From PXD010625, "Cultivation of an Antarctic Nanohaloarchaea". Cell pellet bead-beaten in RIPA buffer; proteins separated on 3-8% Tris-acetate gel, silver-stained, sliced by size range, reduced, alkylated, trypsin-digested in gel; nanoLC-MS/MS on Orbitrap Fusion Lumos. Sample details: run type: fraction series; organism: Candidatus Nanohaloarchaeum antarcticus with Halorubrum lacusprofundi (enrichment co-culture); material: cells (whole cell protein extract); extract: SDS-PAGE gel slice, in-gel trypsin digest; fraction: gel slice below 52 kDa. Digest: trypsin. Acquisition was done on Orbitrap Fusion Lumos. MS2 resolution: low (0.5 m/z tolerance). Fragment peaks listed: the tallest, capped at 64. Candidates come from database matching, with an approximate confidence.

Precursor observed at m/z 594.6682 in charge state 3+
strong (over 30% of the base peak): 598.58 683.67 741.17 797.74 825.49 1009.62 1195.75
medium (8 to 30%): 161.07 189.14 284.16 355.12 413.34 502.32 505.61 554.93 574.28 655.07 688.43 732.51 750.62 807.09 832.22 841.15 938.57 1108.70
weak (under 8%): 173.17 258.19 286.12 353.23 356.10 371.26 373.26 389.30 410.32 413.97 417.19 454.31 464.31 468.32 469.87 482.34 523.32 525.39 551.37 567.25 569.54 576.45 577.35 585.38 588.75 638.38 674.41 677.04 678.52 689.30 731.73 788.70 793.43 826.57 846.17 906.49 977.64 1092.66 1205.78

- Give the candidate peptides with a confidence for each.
  1. TSLDGLSVALHWLITR (confidence 0.99)

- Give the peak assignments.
  741.17 (y13++) | 797.74 (y14++) | 683.67 (y12++) | 1009.62 (y8) | 825.49 (y6) | 598.58 (y10++) | 1195.75 (y10) | 688.43 (y5) | 938.57 (y7) | 841.15 (y15++) | 1108.70 (y9) | 189.14 (b2) | 655.07 (y11++) | 554.93 (y9++) | 505.61 (y8++) | 161.07 (a2) | 413.34 (y6++) | 502.32 (y4) | 832.22 (y15-H2O++) | 284.16 (b3-H2O) | 389.30 (y3) | 469.87 (y7++) | 417.19 (b4) | 371.26 (y3-H2O) | 258.19 (y2-H2O) | 689.30 (y5 M+1) | 826.57 (y6 M+1)

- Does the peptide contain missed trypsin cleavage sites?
  No.

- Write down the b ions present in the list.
  b2 and b4.